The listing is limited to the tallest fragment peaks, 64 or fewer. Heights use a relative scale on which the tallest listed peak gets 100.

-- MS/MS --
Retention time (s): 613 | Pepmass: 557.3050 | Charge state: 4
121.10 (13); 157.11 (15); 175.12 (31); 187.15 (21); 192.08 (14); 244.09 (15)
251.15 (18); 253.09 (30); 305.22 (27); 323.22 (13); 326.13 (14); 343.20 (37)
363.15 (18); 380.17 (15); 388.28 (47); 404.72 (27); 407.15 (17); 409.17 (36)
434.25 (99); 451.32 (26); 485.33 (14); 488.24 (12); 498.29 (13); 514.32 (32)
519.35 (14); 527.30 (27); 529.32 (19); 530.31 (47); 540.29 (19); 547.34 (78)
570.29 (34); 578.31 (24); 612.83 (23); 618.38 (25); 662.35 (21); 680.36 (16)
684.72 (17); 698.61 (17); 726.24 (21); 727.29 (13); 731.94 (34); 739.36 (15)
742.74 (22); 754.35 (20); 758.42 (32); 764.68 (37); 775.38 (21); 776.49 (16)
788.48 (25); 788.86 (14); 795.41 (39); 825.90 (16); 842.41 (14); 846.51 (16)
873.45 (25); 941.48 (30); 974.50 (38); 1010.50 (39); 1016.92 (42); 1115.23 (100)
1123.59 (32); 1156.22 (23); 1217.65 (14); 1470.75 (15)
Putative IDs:
1. [+304.2071]-EIIQDVTLHDLDVANAR (near certain)
Error: -3.0 ppm
Explained intensity: 34%
Source protein: RuvB-like 1 (RUVBL1, Q9Y265)
Position in protein: 233-249
Taxon: Homo sapiens
Order not shown by the fragments: I3-Q4, L11-D12, V13-A16
Assigned peaks: 157.11: y1-H2O; 175.12: y1; 305.22: tag ion; 434.25: b1; 519.35: a2; 529.32: b2-H2O; 530.31: y5; 547.34: b2; 612.83: y11++; 662.35: y12++; 742.74: prec+++; 758.42: y7; 775.38: y14-NH3++; 788.48: b4; 873.45: y8; 1010.50: y9; 1123.59: y10

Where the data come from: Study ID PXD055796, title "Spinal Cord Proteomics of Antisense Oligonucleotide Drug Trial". Source organism: Homo sapiens. Experimental condition: run type: fraction series; material: spinal cord tissue; extract: high-pH reversed-phase peptide fraction; fraction: 62. Proteins were digested with trypsin. These are HCD spectra acquired on Orbitrap Astral.